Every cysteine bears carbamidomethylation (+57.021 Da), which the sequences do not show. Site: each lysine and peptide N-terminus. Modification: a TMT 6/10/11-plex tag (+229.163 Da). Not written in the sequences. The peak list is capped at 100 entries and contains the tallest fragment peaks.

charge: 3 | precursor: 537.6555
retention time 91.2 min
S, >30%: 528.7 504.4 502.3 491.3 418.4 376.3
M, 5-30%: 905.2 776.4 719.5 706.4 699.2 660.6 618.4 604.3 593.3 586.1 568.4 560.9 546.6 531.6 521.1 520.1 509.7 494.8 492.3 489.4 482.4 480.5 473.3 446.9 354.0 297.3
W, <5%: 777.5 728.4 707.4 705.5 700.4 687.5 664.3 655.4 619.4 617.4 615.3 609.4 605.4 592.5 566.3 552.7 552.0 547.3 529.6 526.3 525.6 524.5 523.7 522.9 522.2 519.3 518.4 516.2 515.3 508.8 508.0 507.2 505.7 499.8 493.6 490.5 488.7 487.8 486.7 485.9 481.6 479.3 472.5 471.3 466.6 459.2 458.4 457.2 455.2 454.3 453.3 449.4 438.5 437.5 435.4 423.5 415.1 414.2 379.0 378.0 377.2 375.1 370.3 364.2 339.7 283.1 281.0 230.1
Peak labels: 376.3 -> y1, 491.3 -> y2, 604.3 -> y3, 719.5 -> y4, 776.4 -> y5, 593.3 -> b3, 706.4 -> b4, 354.0 -> b4²⁺, 418.4 -> b5²⁺, 446.9 -> b6²⁺, 504.4 -> b7²⁺, 560.9 -> b8²⁺, 618.4 -> b9²⁺, 531.6 -> parent-H2O³⁺, 377.2 -> y1 13C, 492.3 -> y2 13C, 605.4 -> y3 13C, 707.4 -> b4 13C, 777.5 -> y5 13C
Peptide candidates:
- IHLLEGDLDK, probability 99%
Formula: C67[13C]8H125N15[15N]2O21 | Calculated monoisotopic mass: 1609.9445 Da | Precursor error: +0.1 ppm | Backbone bonds with an ion: 7 of 9 | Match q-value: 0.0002 | Protein: BBSome complex member BBS4 (BBS4, Q96RK4) | Taxon: Homo sapiens | Precursor neutral mass: 1609.945 Da | Order not shown by the fragments: I1-L3

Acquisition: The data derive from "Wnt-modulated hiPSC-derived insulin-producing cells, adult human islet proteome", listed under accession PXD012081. In terms of species, the sample is from Homo sapiens. Experimental condition: run type: fraction series; material: hiPSC-derived pancreatic endocrine cells and adult pancreatic islets (mixed in TMT pool); extract: basic pH reversed-phase peptide fraction. Enzymatic digestion was performed using trypsin. The measurements used Orbitrap Fusion as the mass spectrometer and CID for fragmentation. Fragment m/z values are accurate only to about 0.5.